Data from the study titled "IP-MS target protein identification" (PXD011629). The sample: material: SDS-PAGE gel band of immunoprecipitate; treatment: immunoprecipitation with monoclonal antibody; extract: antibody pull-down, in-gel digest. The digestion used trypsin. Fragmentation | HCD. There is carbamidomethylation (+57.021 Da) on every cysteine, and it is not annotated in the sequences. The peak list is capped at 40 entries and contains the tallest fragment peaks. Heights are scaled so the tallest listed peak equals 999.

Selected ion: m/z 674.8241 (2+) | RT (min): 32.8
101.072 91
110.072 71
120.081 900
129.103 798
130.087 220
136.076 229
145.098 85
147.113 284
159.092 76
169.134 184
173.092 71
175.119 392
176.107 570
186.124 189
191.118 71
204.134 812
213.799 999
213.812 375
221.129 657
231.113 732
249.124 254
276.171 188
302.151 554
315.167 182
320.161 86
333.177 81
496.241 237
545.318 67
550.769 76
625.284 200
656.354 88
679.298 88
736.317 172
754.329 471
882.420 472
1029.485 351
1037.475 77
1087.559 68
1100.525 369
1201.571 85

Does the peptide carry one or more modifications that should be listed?
Modifications to report: none.

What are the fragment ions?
{"y1": 147.113, "y2": 204.134, "y3": 333.177, "y4": 496.241, "y5": 625.284, "y6": 754.329, "y7": 882.420, "y8": 1029.485, "y9": 1100.525, "y9++": 550.769, "y10": 1201.571, "b2": 249.124, "b3": 320.161, "y1-H2O": 129.103, "y1-NH3": 130.087, "y2-H2O": 186.124, "y3-H2O": 315.167, "y6-H2O": 736.317, "b2-H2O": 231.113, "b3-H2O": 302.151, "a2": 221.129, "TA-CO internal": 145.098, "TA internal": 173.092, "FK internal": 276.171, "Imm-F": 120.081, "Imm-Y": 136.076}

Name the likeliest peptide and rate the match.
FTAFKEEYEGK
Assignment confidence: 99%

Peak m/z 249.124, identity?
The peak at m/z 249.124 is b2: the first 2 residues (FT), charge 1+.

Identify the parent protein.
Cleavage stimulation factor subunit 3 (CSTF3, Q12996, Homo sapiens), residues 509 to 519.

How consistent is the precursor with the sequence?
The error is -0.8 ppm relative to the theoretical m/z of 674.8246.